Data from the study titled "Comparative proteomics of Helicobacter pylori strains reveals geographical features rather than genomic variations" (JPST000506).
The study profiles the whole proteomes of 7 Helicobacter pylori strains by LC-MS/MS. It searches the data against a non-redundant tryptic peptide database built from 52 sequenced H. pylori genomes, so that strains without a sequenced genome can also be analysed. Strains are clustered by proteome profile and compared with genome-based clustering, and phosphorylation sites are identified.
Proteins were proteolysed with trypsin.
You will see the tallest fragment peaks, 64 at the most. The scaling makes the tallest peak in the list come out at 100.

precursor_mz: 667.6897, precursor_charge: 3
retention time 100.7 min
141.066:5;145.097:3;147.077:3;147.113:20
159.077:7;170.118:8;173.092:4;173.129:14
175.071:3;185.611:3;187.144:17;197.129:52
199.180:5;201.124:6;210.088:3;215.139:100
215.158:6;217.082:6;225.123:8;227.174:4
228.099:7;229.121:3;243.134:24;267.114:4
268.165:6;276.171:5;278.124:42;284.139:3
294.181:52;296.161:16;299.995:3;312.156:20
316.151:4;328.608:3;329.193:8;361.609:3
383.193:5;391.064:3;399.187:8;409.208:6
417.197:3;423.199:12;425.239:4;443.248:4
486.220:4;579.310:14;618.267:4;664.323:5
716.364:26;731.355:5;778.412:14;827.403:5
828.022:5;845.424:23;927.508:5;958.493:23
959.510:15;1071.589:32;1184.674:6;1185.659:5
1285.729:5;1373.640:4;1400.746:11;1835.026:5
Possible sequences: {"EIASSLDTILLEHGIDFK": "very strong"}
Modified residues: none | Elemental formula: C90H145N21O30 | Monoisotopic mass: 2000.0466 Da | Error: +0.3 ppm | Share of listed intensity explained: 62% | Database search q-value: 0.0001 | Precursor neutral mass: 2000.047 Da | Stretches of unproven order: E1-I2, A3-L6, G14-I15
Interpreted peaks: 147.113 (y1+) | 294.181 (y2+) | 409.208 (y3+) | 579.310 (y5+) | 716.364 (y6+) | 845.424 (y7+) | 958.493 (y8+) | 1071.589 (y9+) | 1184.674 (y10+) | 1285.729 (y11+) | 1400.746 (y12+) | 243.134 (b2+) | 276.171 (y2-H2O+) | 827.403 (y7-H2O+) | 927.508 (y17-H2O++) | 225.123 (b2-H2O+) | 296.161 (b3-H2O+) | 383.193 (b4-H2O+) | 215.139 (a2+) | 141.066 (int(AS-H2O)) | 147.077 (int(SS-CO)) | 159.077 (int(AS)) | 173.129 (int(SL-CO)) | 175.071 (int(SS)) | 199.180 (int(IL-CO)) | 201.124 (int(SL)) | 217.082 (int(DT)) | 227.174 (int(IL)) | 316.151 (int(SLD)) | 417.197 (int(SLDT)) | 423.199 (int(HGID)) | 443.248 (int(LDTI))